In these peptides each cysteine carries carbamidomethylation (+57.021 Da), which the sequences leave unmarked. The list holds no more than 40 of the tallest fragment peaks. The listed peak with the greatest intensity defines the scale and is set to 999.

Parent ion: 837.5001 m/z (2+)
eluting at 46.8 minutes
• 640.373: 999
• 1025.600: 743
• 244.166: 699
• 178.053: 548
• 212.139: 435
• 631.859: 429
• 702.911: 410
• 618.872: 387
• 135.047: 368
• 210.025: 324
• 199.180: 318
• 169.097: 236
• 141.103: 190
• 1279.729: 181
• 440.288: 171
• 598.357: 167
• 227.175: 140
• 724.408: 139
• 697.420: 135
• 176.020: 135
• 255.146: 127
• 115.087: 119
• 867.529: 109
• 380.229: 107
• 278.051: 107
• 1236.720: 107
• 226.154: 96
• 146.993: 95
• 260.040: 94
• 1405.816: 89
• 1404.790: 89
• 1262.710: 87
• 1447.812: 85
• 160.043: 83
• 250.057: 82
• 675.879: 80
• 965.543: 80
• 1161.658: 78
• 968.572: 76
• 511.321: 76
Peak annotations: 244.17: y2 +PK, 440.29: y4 +PV, 511.32: y5 +A, 598.36: y6 +S, 697.42: y7 +V, 867.53: y9 +GI, 968.57: y10 +T, 1025.60: y11 +G, 1279.73: y13 +PR(cit), 640.37: y13++, 675.88: y14++ +A, 1447.81: y15 +P, 724.41: y15++, 227.18: b2 +LI, 226.15: y2-H2O, 1262.71: y13-NH3, 631.86: y13-NH3++, 199.18: a2, 141.10: int. PA-CO, 169.10: int. PA, 255.15: int. PR(cit)
Putative peptide: LIPAPR(cit)GTGIVSAPVPK
Assignment confidence: 0.90
Mods: citrullination on R6
Elemental formula: C77H132N20O21
Mass error: -1.2 ppm
Intensity explained: 59%
Bonds covered: 11 of 16
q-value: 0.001
From protein: Small ribosomal subunit protein uS5 (RPS2, P15880)
Taxon: Homo sapiens
Observed mass: 1672.986 Da
Order not fixed by the main ion series: P5-R6, G9-I10, P14-V15, P16-K17

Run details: Digestion enzyme: trypsin. Instrument: Q Exactive (fragmentation by HCD).